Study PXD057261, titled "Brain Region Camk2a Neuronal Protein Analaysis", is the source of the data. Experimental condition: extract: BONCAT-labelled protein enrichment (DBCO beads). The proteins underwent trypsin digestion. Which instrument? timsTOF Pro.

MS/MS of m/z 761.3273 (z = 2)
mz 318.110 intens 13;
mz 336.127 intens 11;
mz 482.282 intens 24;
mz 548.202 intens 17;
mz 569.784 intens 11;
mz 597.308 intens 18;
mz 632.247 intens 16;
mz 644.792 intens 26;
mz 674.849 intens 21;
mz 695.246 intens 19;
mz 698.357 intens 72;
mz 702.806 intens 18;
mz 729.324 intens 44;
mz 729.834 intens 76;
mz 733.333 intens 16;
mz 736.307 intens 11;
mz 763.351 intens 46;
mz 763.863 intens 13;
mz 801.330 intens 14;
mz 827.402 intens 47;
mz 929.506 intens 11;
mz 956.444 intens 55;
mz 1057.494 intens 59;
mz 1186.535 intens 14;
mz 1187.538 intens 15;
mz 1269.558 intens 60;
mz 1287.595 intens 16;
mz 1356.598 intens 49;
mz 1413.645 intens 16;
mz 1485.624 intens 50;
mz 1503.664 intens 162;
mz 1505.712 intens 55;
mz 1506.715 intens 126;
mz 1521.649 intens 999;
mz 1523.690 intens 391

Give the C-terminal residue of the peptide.
The residue is arginine (R).

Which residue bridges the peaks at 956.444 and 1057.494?
The difference is 101.050, which corresponds to threonine (T), residue mass 101.048.

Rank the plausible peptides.
  M(ox)STETEETDGHLR 0.99

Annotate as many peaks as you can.
482.282 (y4) | 597.308 (y5) | 698.357 (y6) | 827.402 (y7) | 956.444 (y8) | 1057.494 (y9) | 1186.535 (y10) | 1287.595 (y11) | 336.127 (b3) | 695.246 (b6) | 1269.558 (y11-H2O) | 1356.598 (y12-H2O) | 318.110 (b3-H2O) | 548.202 (b5-H2O) | 1521.649 (p) | 1187.538 (y10+i)

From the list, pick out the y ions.
y4, y5, y6, y7, y8, y9, y10 and y11.

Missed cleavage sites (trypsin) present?
No missed cleavages.